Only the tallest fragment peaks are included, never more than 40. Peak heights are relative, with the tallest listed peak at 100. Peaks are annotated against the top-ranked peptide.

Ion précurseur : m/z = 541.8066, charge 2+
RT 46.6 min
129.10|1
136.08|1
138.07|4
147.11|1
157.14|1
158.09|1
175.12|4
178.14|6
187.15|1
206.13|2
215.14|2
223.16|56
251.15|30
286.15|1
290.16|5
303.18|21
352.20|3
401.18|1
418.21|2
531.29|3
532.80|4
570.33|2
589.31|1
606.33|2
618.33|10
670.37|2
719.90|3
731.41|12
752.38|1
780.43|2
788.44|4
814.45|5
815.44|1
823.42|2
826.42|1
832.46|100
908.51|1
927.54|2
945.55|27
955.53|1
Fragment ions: 175.12 (y(1)) | 303.18 (y(3)) | 418.21 (y(4)) | 531.29 (y(5)) | 618.33 (y(6)) | 731.41 (y(7)) | 832.46 (y(8)) | 945.55 (y(9)) | 251.15 (b(2)) | 352.20 (b(3)) | 780.43 (b(7)) | 158.09 (y(1)-NH3) | 286.15 (y(3)-NH3) | 401.18 (y(4)-NH3) | 814.45 (y(8)-H2O) | 927.54 (y(9)-H2O) | 223.16 (a(2)) | 532.80 (p-H2O^2) | 187.15 (int. IT-CO) | 215.14 (int. IT)
Putative peptide: HITLSLDAGR, probability 99%
Mods: none; Molecular formula: C46H79N15O15; Backbone bonds with an ion: 8 of 9; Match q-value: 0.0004; Measured neutral mass: 1081.599 Da; Stretches of unproven order: A8-G9

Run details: Digestion was done with trypsin. The peptide ions were fragmented by HCD; the mass spectrometer was Orbitrap Fusion Lumos.